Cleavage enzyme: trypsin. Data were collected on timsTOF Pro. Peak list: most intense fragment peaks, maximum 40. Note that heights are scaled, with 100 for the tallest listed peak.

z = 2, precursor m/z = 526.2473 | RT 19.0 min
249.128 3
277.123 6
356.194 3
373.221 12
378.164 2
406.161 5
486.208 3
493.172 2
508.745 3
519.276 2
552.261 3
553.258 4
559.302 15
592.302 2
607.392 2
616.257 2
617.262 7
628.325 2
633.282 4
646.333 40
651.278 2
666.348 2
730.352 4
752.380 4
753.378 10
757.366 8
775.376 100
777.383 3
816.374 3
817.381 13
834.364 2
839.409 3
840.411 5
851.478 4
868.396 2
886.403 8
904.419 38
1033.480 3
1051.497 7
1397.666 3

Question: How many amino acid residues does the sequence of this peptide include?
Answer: Residues: 8.

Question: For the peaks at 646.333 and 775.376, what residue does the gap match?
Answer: A difference of 129.043 is observed; it matches glutamate (E), residue mass 129.043.

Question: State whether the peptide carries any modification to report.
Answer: Nope.

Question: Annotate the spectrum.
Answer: {"356.194": "y3-17", "373.221": "y3", "378.164": "a3", "406.161": "b3", "559.302": "y4", "628.325": "y5-18", "646.333": "y5", "757.366": "y6-18", "775.376": "y6", "886.403": "y7-18", "904.419": "y7"}

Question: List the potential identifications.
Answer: FEESWPTR
Certainty: 0.99

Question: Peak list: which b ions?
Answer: b3.